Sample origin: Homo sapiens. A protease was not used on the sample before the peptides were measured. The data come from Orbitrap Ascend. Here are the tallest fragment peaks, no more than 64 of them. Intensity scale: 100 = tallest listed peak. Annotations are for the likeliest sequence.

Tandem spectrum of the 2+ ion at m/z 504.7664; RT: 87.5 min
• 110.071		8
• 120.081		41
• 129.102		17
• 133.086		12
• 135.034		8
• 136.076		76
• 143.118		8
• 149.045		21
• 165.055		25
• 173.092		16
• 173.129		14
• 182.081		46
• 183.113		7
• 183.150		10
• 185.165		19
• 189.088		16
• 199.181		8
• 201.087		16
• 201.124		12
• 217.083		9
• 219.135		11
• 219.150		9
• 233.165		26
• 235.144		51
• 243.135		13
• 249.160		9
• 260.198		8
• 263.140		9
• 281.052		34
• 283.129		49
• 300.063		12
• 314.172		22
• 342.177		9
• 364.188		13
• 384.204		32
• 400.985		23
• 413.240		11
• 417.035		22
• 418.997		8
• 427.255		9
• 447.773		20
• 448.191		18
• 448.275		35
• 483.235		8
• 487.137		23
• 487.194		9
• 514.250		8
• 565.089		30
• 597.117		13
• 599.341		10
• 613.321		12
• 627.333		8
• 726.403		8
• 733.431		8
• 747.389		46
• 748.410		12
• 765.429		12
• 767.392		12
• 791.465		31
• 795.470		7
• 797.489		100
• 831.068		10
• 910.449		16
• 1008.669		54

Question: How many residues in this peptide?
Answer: The peptide has 9 residues.

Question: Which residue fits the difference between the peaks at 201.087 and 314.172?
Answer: The gap equals 113.085 and corresponds to leucine or isoleucine (L/I), which has a residue mass of 113.084.

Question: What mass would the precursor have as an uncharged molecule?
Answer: 1007.518 Da, i.e. (m/z − 1.00728) × 2.

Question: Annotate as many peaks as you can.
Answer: y1+ +Y 182.081; y2+ +T 283.129; b2+ +AE 201.087; b3+ +I 314.172; b4+ +L 427.255; b6+ +EA 627.333; b7+ +V 726.403; y3-H2O+ 364.188; a2+ 173.092; a6+ 599.341; int(LEAV) 413.240; Y immonium 136.076

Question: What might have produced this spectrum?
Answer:
1. AEILEAVTY 99%

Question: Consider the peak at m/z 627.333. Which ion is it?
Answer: That's b6+ at m/z 627.333, in other words the first 6 residues (AEILEA), charge 1+.

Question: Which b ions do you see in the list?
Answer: b2, b3, b4, b6 and b7.